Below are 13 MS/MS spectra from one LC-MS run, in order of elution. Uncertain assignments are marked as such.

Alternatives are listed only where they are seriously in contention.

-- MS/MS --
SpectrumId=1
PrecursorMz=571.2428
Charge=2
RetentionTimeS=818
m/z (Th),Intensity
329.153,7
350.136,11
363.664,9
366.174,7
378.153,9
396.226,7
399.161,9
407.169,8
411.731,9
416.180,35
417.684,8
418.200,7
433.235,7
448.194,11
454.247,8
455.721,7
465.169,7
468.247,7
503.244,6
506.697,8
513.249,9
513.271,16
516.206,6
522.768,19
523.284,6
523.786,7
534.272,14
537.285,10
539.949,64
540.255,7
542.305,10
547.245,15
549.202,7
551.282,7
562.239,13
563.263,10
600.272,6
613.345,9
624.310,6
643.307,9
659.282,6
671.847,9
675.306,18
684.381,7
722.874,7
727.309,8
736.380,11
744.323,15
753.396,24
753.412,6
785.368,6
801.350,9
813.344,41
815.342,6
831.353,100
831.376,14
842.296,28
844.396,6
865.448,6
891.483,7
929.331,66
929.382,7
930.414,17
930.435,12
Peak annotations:
  418.200 y3+
  547.245 y4+
  675.306 y5+
  842.296 y6+
  929.331 y7+
  465.169 y7++
  329.153 y5-H2O++
  744.323 y6-H3PO4+
  831.353 y7-H3PO4+
  416.180 y7-H3PO4++
  930.435 y8-H3PO4+
  562.239 precursor-H2O++
Candidate: LVSS(ph)QEQDR
Confidence: 0.99

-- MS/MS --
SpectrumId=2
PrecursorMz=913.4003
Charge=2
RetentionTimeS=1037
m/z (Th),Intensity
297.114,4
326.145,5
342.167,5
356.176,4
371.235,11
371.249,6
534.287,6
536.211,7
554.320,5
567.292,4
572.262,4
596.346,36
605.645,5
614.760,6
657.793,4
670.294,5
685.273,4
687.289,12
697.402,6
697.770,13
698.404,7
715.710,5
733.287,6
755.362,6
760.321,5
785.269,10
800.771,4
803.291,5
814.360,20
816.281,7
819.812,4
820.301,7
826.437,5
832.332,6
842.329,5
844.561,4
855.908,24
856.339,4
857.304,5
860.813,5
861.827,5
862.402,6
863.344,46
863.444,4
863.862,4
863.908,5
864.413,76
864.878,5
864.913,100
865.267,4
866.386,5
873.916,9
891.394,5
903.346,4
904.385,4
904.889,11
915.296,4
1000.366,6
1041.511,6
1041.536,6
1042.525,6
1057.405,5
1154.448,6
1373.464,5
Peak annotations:
  371.235 y3+
  596.346 y6+
  697.402 y7+
  826.437 y8+
  1041.536 y10+
  785.269 b7+
  1000.366 b9+
  342.167 b3-NH3+
  572.262 b6-H3PO4+
  687.289 b7-H3PO4+
  864.413 precursor-H3PO4++
  904.385 precursor-H2O++
  904.889 precursor-NH3++
  864.913 precursor-H3PO4++ isotope
Candidate: KTESGS(ph)DQSETPGAPVR
Confidence: 0.55
Runners-up: KTES(ph)GSDQSETPGAPVR [0.25]; KT(ph)ESGSDQSETPGAPVR [0.05]

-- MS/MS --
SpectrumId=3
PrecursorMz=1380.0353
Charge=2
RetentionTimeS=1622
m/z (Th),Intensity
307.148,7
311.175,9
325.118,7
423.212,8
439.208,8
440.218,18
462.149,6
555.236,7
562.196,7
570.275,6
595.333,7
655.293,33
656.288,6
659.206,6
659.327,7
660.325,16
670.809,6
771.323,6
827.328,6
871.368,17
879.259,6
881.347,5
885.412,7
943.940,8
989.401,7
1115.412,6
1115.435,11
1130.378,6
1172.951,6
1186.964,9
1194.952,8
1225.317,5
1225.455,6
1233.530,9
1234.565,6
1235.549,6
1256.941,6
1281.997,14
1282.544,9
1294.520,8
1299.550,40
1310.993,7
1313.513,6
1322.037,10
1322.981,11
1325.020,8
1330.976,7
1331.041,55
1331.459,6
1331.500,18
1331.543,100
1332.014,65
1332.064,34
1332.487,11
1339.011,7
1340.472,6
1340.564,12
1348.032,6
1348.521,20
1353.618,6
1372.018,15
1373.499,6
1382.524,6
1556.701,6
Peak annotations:
  655.293 y5+
  871.368 y7+
  1115.435 y9+
  659.327 b7+
  1225.455 b22++
  595.333 b7-CH4SO+
  1331.041 precursor-H3PO4++
  1348.032 precursor-CH4SO++
  1331.543 precursor-H3PO4++ isotope
Candidate: GLM(ox)AGGRPEGQYS(ph)EDEDTDTDEYK
Confidence: 0.60
Runners-up: GLM(ox)AGGRPEGQY(ph)SEDEDTDTDEYK [0.30]

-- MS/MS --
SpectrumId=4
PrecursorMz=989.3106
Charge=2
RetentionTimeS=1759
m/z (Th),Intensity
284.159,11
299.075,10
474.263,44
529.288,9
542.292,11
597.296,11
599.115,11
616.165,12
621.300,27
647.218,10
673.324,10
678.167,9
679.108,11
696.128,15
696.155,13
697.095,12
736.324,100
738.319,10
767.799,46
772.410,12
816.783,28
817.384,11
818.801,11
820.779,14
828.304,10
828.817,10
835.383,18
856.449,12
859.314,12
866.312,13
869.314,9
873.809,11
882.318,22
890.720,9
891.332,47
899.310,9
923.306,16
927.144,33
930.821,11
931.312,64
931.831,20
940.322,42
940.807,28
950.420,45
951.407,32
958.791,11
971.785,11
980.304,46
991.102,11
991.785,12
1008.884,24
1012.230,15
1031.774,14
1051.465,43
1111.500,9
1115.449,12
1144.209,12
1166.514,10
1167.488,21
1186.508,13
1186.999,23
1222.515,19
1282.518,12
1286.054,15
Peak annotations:
  474.263 y4+
  621.300 y5+
  736.324 y6+
  835.383 y7+
  950.420 y8+
  1051.465 y9+
  1166.514 y10+
  697.095 b5+
  927.144 b7+
  817.384 y7-H2O+
  816.783 y14-H3PO4++
  599.115 b5-H3PO4+
  940.322 precursor-H3PO4++
  980.304 precursor-H2O++
Candidate: C(cam)SS(ph)S(ph)DDDTDVDM(ox)EGLR
Confidence: 0.65
Runners-up: C(cam)S(ph)SS(ph)DDDTDVDM(ox)EGLR [0.20]; C(cam)S(ph)S(ph)SDDDTDVDM(ox)EGLR [0.15]

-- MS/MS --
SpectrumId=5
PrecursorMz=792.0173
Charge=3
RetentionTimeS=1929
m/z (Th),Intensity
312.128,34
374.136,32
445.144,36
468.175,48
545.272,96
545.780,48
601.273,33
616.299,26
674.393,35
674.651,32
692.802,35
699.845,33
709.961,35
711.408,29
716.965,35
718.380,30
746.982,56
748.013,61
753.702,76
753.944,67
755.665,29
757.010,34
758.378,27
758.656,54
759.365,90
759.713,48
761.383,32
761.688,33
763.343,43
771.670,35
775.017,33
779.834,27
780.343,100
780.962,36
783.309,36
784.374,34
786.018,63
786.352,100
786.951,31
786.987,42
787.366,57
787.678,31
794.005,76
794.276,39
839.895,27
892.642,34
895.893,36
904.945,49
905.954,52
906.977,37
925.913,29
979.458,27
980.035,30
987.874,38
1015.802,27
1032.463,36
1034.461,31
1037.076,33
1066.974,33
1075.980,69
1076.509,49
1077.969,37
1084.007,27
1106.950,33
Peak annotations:
  904.945 y15++
  468.175 b5-H3PO4+
  925.913 b16-H2O++
  1034.461 b18-NH3++
  759.365 precursor-H3PO4+++
  786.018 precursor-H2O+++
  786.352 precursor-NH3+++
Candidate: S(ph)HSSSPQSVLWNRPQPSEDR
Confidence: 0.25
Runners-up: SHSSS(ph)PQSVLWNRPQPSEDR [0.20]; SHSS(ph)SPQSVLWNRPQPSEDR [0.05]; IPRPSMSQGC(cam)SRDTS(ph)RESSR [0.05]; none of these [0.45]

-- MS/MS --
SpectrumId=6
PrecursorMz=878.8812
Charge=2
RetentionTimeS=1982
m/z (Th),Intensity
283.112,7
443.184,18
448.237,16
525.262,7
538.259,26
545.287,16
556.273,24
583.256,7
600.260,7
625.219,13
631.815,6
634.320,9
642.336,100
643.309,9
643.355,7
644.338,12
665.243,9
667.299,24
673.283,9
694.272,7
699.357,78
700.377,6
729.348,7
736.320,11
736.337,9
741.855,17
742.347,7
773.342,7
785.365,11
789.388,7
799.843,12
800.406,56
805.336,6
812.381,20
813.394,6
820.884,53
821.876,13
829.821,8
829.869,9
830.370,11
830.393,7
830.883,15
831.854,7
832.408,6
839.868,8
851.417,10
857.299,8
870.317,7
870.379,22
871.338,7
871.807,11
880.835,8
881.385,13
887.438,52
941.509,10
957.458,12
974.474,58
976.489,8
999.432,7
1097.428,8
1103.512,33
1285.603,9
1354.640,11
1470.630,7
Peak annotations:
  448.237 y3+
  545.287 y4+
  642.336 y5+
  699.357 y6+
  800.406 y7+
  887.438 y8+
  974.474 y9+
  1103.512 y10+
  1470.630 y13+
  799.843 y14++
  870.317 b8+
  957.458 y9-NH3+
  1285.603 y12-H3PO4+
  643.309 y12-H3PO4++
  443.184 b5-H3PO4+
  556.273 b6-H3PO4+
  1097.428 b11-H2O+
  870.379 precursor-NH3++
Candidate: ASQSS(ph)LESSTGPPC(cam)IR
Confidence: 0.90
Runners-up: ASQS(ph)SLESSTGPPC(cam)IR [0.10]

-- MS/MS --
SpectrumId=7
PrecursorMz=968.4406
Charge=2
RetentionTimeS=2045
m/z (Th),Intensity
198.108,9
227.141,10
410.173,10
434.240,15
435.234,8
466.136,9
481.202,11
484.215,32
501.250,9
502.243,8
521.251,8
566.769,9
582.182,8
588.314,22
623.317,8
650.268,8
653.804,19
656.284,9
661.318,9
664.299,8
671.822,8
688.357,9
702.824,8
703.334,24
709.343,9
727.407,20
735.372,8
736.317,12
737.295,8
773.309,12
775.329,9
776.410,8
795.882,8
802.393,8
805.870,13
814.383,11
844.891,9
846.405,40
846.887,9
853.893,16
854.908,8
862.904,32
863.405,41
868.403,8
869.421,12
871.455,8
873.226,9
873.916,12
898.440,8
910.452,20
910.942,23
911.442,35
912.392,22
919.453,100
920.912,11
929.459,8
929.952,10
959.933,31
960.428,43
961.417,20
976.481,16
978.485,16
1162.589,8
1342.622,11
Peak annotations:
  434.240 y3+
  773.309 y6+
  735.372 b7+
  661.318 b12++
  588.314 y5-H3PO4+
  775.329 y12-H2O++
  814.383 y14-H3PO4++
  862.904 y15-H3PO4++
  846.405 b8-NH3+
  702.824 b13-H3PO4++
  795.882 b14-H3PO4++
  919.453 precursor-H3PO4++
  959.933 precursor-NH3++
  521.251 internal PASQH
  863.405 y15-H3PO4++ isotope
  960.428 precursor-NH3++ isotope
Candidate: IPASQHTQNWSAT(ph)WTK
Confidence: 0.75
Runners-up: IPASQHTQNWS(ph)ATWTK [0.15]; IPASQHTQNWSATWT(ph)K [0.05]

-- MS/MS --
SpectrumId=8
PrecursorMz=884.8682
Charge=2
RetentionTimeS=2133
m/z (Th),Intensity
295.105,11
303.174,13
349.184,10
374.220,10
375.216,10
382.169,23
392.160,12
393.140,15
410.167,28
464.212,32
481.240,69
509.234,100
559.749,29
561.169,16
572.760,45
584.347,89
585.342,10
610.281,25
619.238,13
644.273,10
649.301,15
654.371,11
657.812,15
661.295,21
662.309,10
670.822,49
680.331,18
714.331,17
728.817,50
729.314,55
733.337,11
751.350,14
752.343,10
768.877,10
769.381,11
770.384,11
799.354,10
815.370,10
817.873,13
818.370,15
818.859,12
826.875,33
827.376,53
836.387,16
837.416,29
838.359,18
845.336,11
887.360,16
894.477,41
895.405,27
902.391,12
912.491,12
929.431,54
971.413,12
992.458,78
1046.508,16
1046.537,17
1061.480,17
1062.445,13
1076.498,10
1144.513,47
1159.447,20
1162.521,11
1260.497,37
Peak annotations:
  303.174 y2+
  374.220 y3+
  584.347 y5+
  751.350 y6+
  895.405 y8+
  992.458 y9+
  1159.447 y10+
  1260.497 y11+
  728.817 y13++
  410.167 b4+
  509.234 b5+
  610.281 b6+
  733.337 y6-H2O+
  894.477 y9-H3PO4+
  1061.480 y10-H3PO4+
  1162.521 y11-H3PO4+
  295.105 b3-H2O+
  392.160 b4-H2O+
  393.140 b4-NH3+
  382.169 a4+
  481.240 a5+
  729.314 y13++ isotope
Candidate: (pyro)-QNSPVTS(ph)PGSS(ph)PLAQR
Confidence: 0.99

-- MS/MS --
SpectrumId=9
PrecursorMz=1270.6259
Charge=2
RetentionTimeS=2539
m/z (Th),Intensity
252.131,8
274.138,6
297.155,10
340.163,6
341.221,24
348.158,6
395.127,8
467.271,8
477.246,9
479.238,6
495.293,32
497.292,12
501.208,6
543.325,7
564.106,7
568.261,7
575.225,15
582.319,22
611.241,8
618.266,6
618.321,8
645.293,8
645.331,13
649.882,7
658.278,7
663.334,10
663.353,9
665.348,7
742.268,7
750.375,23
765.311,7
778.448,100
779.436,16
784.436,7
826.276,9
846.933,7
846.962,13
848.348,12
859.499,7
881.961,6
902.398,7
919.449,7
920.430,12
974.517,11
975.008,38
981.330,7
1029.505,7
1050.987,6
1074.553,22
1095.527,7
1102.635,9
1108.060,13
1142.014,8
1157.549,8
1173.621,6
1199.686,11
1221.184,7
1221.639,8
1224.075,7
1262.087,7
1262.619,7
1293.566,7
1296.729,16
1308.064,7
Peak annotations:
  341.221 y3+
  495.293 y5+
  582.319 y6+
  778.448 y8+
  1102.635 y11+
  1199.686 y12+
  1296.729 y13+
  846.962 y17++
  974.517 y20++
  395.127 b3+
  848.348 b8+
  859.499 y9-H2O+
  881.961 y18-NH3++
  1108.060 y23-H3PO4++
  297.155 b3-H3PO4+
  575.225 b5-H2O+
  663.353 b7-H3PO4+
  750.375 b8-H3PO4+
  1221.639 precursor-H3PO4++
  340.163 internal PNQ
Candidate: NLS(ph)PTPASPNQGPPPQVPVSPGPPK
Confidence: 0.95

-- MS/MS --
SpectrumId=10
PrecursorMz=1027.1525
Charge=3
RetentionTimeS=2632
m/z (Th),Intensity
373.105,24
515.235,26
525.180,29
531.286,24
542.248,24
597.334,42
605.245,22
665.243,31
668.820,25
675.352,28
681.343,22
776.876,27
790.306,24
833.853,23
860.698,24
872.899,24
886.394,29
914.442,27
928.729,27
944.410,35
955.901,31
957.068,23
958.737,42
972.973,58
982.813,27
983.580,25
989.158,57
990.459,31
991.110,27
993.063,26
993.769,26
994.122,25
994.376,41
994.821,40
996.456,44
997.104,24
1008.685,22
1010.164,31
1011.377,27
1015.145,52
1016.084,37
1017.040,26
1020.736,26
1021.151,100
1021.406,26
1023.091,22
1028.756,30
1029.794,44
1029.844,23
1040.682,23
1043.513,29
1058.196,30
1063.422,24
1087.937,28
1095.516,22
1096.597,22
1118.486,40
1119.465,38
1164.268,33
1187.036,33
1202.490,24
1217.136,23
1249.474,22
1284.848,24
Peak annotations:
  1096.597 y10+
  597.334 y11++
  972.973 y18++
  675.352 y13-H3PO4++
  944.410 b9-NH3+
  1118.486 b11-NH3+
  1021.151 precursor-H2O+++
Candidate: QPPGTQQSHSSPGEITSS(ph)PQGLDNPALLR
Confidence: 0.35
Runners-up: QPPGTQQSHSSPGEITS(ph)SPQGLDNPALLR [0.15]; QPPGTQQSHSSPGEIT(ph)SSPQGLDNPALLR [0.10]; none of these [0.40]

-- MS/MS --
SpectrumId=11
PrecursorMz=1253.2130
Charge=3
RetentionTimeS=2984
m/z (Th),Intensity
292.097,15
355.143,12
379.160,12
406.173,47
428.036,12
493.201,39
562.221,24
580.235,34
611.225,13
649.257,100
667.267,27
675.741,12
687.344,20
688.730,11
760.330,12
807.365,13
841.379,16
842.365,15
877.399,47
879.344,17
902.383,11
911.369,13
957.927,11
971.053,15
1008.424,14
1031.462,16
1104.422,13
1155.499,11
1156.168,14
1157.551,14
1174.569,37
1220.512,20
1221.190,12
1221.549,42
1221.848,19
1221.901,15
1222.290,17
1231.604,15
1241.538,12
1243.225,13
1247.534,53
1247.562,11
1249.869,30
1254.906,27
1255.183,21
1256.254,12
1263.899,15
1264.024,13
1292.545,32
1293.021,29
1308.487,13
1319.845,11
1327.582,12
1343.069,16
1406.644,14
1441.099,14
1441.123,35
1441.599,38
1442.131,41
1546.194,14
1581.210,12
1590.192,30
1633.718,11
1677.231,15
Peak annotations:
  687.344 y6+
  902.383 y15++
  1008.424 y17++
  1220.512 y21++
  1264.024 y22++
  1292.545 y23++
  1441.123 y26++
  1546.194 y28++
  406.173 b3+
  493.201 b4+
  580.235 b5+
  667.267 b6+
  877.399 b8+
  1174.569 b11+
  1231.604 b12+
  1581.210 y29-NH3++
  562.221 b5-H2O+
  649.257 b6-H2O+
  1157.551 b11-NH3+
  1247.534 precursor-NH3+++
  379.160 internal YQS
Candidate: NYQSSSPLPTVGSSYSSPDYSLQHFSSS(ph)PESQAR
Confidence: 0.45
Runners-up: NYQSSSPLPTVGSSYSSPDYSLQHFSS(ph)SPESQAR [0.15]; NYQSSSPLPTVGSSYSSPDYSLQHFS(ph)SSPESQAR [0.15]; NYQSSSPLPTVGSSYSSPDY(ph)SLQHFSSSPESQAR [0.10]

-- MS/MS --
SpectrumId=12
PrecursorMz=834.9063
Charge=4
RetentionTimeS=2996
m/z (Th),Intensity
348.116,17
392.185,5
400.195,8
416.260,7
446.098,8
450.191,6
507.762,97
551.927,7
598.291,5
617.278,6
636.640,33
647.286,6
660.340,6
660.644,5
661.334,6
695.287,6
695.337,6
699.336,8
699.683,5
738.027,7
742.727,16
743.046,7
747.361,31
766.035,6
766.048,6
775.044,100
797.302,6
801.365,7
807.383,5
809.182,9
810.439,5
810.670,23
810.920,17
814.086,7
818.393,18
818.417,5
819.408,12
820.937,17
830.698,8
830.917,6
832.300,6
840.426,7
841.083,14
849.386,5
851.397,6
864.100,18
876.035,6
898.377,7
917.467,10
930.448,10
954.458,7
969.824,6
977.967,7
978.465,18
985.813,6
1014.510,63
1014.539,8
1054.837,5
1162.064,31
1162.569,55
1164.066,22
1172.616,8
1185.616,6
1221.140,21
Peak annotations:
  416.260 y4+
  660.340 y6+
  747.361 y7+
  818.393 y8+
  917.467 y9+
  1014.510 y10+
  507.762 y10++
  814.086 y25+++
  647.286 b11++
  849.386 b15++
  954.458 b17++
  636.640 b17+++
  699.336 b19+++
  1162.064 b22++
  775.044 b22+++
  807.383 b23+++
  840.426 b24+++
  864.100 b25+++
  1054.837 b31+++
  801.365 y8-NH3+
  348.116 b5-NH3++
  400.195 b7-H3PO4++
  598.291 b11-H3PO4++
  1162.569 b22++ isotope
Candidate: RLDS(ph)C(cam)GKPGELGLPHPLSTGGLPVASEDGALR
Confidence: 0.90

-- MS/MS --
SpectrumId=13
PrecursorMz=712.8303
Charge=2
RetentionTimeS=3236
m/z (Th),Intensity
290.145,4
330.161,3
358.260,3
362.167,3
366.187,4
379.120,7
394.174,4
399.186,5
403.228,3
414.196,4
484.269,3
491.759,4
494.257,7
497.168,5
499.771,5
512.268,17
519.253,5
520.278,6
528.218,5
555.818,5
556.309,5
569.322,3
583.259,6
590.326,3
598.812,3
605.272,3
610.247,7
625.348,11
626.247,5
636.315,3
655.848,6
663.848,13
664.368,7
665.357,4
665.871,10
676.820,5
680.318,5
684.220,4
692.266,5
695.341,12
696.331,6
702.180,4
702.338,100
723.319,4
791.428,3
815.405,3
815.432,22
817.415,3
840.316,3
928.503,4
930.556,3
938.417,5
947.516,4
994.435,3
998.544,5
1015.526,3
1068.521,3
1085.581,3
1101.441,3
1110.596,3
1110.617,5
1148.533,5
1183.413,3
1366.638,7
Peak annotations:
  290.145 y2+
  403.228 y3+
  702.338 y6+
  815.432 y7+
  928.503 y8+
  330.161 b3+
  497.168 b4+
  610.247 b5+
  723.319 b6+
  1110.617 y10-H3PO4+
  555.818 y10-H3PO4++
  399.186 b4-H3PO4+
  512.268 b5-H3PO4+
  625.348 b6-H3PO4+
  663.848 precursor-H3PO4++
  394.174 internal IS(ph)L
Candidate: SEIS(ph)LLPSDIDR
Confidence: 0.90
Runners-up: S(ph)EISLLPSDIDR [0.05]

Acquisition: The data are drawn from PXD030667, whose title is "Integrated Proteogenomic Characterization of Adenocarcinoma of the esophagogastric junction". Sample: Homo sapiens. Proteogenomic study of adenocarcinoma of the esophagogastric junction (AEG), profiling the proteome and phosphoproteome of tumor tissues and paired normal adjacent tissues from 103 untreated patients. Tumor versus normal differences and proteomic subtypes of tumors were examined. Enzyme: trypsin. The mass spectrometer was autoflex.